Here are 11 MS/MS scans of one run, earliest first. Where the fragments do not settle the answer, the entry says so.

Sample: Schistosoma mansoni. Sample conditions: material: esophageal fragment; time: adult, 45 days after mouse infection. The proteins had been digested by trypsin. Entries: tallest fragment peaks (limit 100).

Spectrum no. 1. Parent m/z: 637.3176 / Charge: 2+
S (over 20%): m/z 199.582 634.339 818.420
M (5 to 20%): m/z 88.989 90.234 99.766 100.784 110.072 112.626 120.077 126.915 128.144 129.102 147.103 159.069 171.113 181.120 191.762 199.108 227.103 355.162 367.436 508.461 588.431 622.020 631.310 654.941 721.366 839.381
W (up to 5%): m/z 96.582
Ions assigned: y1-H2O 129.102 | a2 171.113 | b2 199.108 | internal PE 227.103 | internal PEQ 355.162 | y6 634.339 | y7 721.366 | y8 818.420
Top candidate: TPEQPSPSTTTK
Assignment confidence: 90%
Error: +0.7 ppm; Cleavages seen: 4 of 11

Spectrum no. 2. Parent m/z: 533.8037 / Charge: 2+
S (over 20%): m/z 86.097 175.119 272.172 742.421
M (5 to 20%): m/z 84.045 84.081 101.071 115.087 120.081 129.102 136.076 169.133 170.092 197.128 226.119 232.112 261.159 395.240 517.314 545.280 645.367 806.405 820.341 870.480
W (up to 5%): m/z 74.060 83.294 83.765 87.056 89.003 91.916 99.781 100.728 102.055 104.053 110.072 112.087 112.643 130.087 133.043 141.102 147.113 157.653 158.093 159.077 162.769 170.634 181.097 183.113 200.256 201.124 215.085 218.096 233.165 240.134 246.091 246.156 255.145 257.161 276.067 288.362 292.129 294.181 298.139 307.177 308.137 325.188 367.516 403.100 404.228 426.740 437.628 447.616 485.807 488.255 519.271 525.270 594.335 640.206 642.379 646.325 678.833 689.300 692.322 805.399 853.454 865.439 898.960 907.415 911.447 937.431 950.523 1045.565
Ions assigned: Q-NH3 immonium 84.045 | L/I immonium 86.097 | Q immonium 101.071 | R-NH3 immonium 112.087 | y1-NH3 158.093 | internal SA 159.077 | a2 169.133 | y1 175.119 | b2 197.128 | internal PQ 226.119 | y2 246.156 | b3-H2O 307.177 | b3 325.188 | b4-H2O 404.228 | y8-H2O++ 426.740 | y6 645.367 | y7 742.421 | y8-NH3 853.454 | y8 870.480
Top candidate: VPQPSAQIAR
Assignment confidence: 99%
Error: -0.2 ppm; Cleavages seen: 5 of 9

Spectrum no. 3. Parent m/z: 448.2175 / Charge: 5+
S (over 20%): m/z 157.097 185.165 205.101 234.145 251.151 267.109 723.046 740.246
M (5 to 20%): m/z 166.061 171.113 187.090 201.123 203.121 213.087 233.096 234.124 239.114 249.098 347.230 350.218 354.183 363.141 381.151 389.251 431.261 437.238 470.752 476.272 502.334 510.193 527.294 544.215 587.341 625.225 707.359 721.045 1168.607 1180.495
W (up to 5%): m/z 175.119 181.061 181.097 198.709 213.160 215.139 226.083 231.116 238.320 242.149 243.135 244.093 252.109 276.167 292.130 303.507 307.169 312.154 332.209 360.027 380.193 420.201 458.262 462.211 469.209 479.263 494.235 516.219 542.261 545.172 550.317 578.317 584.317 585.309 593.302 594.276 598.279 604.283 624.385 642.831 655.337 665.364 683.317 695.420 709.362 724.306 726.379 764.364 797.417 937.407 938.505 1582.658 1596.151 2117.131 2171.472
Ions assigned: a2 205.101 | b2 233.096 | y2 234.145 | internal GGH 252.109 | y5++ 307.169 | y3 347.230 | internal VIH 350.218 | internal HEN-H2O 363.141 | internal IHE 380.193 | internal HEN 381.151 | y4-H2O 458.262 | b8-NH3++ 469.209 | y9++ 470.752 | y4 476.272 | internal VIHE 479.263 | internal IHEN 494.235 | internal HENE 510.193 | y10++ 527.294 | y16+++ 598.279 | y7-H2O 709.362 | b8-NH3 937.407 | y11 1168.607
Top candidate: TMVIHENEDDLGRGGHELSK
Assignment confidence: 90%
Error: -1.4 ppm; Cleavages seen: 9 of 19

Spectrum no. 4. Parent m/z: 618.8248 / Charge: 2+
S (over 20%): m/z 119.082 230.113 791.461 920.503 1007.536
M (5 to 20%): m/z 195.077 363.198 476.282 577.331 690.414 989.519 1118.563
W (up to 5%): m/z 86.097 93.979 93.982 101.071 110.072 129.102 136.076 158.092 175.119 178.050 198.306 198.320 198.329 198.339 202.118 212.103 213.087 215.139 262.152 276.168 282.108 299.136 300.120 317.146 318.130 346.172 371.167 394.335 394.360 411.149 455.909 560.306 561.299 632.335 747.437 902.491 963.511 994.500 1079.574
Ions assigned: L/I immonium 86.097 | Q immonium 101.071 | y1-NH3 158.092 | y1 175.119 | a2 202.118 | b2-H2O 212.103 | b2-NH3 213.087 | internal TL 215.139 | b2 230.113 | y2 262.152 | b3-H2O 299.136 | b3-NH3 300.120 | b3 317.146 | internal SET 318.130 | y3-NH3 346.172 | y3 363.198 | y4 476.282 | y5-NH3 560.306 | y5 577.331 | y6 690.414 | y7 791.461 | y8-H2O 902.491 | y8 920.503 | y9-H2O 989.519 | y9 1007.536 | y10-NH3 1118.563
Top candidate: TQSETLTLTSR
Assignment confidence: 99%
Error: -0.6 ppm; Cleavages seen: 9 of 10

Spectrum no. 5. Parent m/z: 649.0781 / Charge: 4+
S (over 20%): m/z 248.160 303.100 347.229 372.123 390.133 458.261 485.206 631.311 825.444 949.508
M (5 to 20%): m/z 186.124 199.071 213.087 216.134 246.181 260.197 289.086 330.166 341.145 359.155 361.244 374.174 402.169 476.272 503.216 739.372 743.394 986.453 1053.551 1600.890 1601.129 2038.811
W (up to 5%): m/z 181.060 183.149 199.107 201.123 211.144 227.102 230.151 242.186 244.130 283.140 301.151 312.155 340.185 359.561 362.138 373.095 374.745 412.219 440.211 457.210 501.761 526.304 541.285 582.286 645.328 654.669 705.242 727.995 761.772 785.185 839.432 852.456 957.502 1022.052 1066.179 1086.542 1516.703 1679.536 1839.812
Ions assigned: y6 739.372 | y7 852.456 | y8 949.508 | b8 986.453
Top candidate: KKDSPDWEVATSDGKPITSNYVR
Assignment confidence: 60%

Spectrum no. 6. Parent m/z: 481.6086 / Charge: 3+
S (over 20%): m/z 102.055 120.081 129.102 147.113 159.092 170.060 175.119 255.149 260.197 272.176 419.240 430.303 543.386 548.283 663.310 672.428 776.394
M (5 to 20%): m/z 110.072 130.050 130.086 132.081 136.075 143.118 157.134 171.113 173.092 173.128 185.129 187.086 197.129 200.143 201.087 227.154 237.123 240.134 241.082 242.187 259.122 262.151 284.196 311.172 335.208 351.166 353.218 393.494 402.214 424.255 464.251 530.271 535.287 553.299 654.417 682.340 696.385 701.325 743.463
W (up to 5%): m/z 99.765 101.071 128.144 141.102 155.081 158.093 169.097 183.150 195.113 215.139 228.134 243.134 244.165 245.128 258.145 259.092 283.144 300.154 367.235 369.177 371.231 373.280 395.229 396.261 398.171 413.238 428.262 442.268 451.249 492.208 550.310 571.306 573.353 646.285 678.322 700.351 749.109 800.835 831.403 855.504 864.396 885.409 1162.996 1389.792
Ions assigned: a1 102.055 | y1-H2O 129.102 | y1-NH3 130.086 | y1 147.113 | b2-H2O 240.134 | y2-H2O 242.187 | b2 258.145 | y2 260.197 | internal LGL 284.196 | internal ELG 300.154 | b3-H2O 353.218 | b3 371.231 | y3 373.280 | internal ELGL 413.238 | b4-H2O 424.255 | y4 430.303 | b4 442.268 | y5 543.386 | b5-H2O 553.299 | b5 571.306 | y6-H2O 654.417 | y6 672.428 | b6-H2O 682.340 | b6 700.351 | y7 743.463
Top candidate: EKLAEEAELGLLK
Assignment confidence: 99%
Error: +0.8 ppm; Cleavages seen: 11 of 12
Apparently also in the isolation window: WIDEPFR (2+, m/z 481.74): y1 175.119 | y3 419.240 | y4 548.283 | y5 663.310 | y6 776.394

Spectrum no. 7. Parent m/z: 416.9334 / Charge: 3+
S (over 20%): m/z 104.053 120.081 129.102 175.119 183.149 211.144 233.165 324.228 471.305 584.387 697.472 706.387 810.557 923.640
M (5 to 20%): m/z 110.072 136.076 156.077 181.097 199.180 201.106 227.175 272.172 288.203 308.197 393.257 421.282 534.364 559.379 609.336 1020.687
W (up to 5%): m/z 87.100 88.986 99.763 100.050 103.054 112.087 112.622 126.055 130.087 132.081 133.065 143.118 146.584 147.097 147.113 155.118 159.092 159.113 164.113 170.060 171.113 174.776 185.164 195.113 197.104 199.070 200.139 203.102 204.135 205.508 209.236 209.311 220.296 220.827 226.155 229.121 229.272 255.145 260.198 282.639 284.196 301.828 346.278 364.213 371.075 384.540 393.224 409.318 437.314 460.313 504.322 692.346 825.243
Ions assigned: M immonium 104.053 | R-NH3 immonium 112.087 | y1 175.119 | internal PL-CO 183.149 | internal PP 195.113 | internal LI-CO 199.180 | internal AK 200.139 | a2 201.106 | internal PL 211.144 | internal KP 226.155 | internal LI 227.175 | y2-NH3 255.145 | y2 272.172 | internal PPL 308.197 | internal PLI 324.228 | internal PPLI 421.282 | internal PLIL 437.314 | y4 471.305 | internal PPLIL 534.364 | y10++ 559.379 | y5 584.387 | y6 697.472 | y7 810.557 | y8 923.640 | y9 1020.687
Top candidate: MPPLILIAKPR
Assignment confidence: 99%
Error: -0.3 ppm; Cleavages seen: 9 of 10

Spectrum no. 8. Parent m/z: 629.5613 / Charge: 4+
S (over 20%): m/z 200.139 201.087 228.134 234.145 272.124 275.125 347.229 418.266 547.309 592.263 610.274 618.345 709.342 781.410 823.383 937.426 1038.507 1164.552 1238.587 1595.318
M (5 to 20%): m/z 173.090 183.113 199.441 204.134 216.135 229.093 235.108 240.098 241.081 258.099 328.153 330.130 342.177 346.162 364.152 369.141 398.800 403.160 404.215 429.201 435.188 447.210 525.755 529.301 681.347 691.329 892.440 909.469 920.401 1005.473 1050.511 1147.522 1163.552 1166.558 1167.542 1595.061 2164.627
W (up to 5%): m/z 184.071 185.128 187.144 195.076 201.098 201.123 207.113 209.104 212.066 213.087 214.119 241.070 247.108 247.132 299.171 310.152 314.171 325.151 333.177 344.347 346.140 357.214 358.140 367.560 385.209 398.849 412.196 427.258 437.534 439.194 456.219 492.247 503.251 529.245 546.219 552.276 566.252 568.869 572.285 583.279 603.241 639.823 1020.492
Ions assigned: internal AT 173.090 | internal IA 185.128 | internal NL-CO 200.139 | internal AE 201.087 | internal NN-CO 201.098 | y4-NH3++ 201.123 | internal YA-CO 207.113 | internal HA 209.104 | internal VN 214.119 | y2-H2O 216.135 | internal NL 228.134 | internal NN 229.093 | y2 234.145 | internal YA 235.108 | a2 247.132 | internal AEA 272.124 | b2 275.125 | internal NIA 299.171 | internal HAT 310.152 | internal IAE 314.171 | b3-H2O 328.153 | internal AEE 330.130 | internal NNL 342.177 | internal YAE-H2O 346.140 | b3 346.162 | y3 347.229 | internal YAE 364.152 | internal AEAI 385.209 | b7++ 412.196 | y4 418.266 | b4-H2O 429.201 | internal YAEA 435.188 | b4 447.210 | internal NNLN 456.219 | b9++ 525.755 | y5-H2O 529.301 | y5 547.309 | b5-H2O 592.263 | b5 610.274 | y6 618.345 | a6 681.347 | b6-H2O 691.329 | b6 709.342 | y7 781.410 | b7 823.383 | y8-NH3 892.440 | y8 909.469 | b8-NH3 920.401 | b8 937.426 | y9-H2O 1020.492 | y9 1038.507 | b9 1050.511 | b10-NH3 1147.522 | b10 1164.552 | y10 1167.542 | y11 1238.587
Top candidate: HHATYVNNLNIAEEQYAEAISK
Assignment confidence: 99%
Error: +0.9 ppm; Cleavages seen: 19 of 21

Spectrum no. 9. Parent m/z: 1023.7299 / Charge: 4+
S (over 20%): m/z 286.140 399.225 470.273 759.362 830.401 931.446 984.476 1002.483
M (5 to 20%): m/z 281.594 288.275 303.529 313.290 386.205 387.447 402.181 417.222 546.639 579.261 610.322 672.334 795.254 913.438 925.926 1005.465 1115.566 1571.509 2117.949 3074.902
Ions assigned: b3 286.140 | internal SGIQ 386.205 | b4 399.225 | y4 470.273 | b6-H2O 610.322 | y6 672.334 | y7 759.362 | y8 830.401 | y9-H2O 913.438 | y9 931.446 | y10-H2O 984.476 | y10 1002.483 | y11 1115.566
Top candidate: [Acetyl]-VSGIQTIDTNHEDM[Oxidation]IHDAQLDYYGTTLATASSDHSVK
Assignment confidence: 90%
Error: +5.0 ppm; Cleavages seen: 9 of 36

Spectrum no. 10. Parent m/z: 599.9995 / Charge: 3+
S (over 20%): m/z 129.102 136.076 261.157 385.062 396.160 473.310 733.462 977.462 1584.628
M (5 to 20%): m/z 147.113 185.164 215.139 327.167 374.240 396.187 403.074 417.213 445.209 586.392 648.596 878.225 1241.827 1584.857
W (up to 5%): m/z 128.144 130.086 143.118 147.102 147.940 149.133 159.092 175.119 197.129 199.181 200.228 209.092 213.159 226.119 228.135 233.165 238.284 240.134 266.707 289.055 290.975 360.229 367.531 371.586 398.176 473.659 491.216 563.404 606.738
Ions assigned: y1-H2O 129.102 | y1-NH3 130.086 | Y immonium 136.076 | y1 147.113 | a2 215.139 | y2 261.157 | internal PSAA 327.167 | internal FLV 360.229 | y3 374.240 | b4-H2O 445.209 | y4 473.310 | y5 586.392 | y6 733.462
Top candidate: ELGYYPSAALFLVLNK
Assignment confidence: 90%
Error: +3.0 ppm; Cleavages seen: 6 of 15

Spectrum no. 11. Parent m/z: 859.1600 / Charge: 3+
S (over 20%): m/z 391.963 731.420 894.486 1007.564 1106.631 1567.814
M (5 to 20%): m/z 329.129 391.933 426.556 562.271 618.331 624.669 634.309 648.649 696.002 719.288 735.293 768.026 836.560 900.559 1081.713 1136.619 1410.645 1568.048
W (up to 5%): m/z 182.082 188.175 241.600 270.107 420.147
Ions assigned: internal PAC[Carbamidomethyl] 329.129 | b6 618.331 | b7 731.420 | y8-CH4SO 836.560 | b8 894.486 | y8 900.559 | b9 1007.564 | b10 1106.631
Top candidate: HAQPALLYLVPAC[Carbamidomethyl]LGAPLLM[Oxidation]ALVK
Assignment confidence: 90%
Error: +5.9 ppm; Cleavages seen: 6 of 23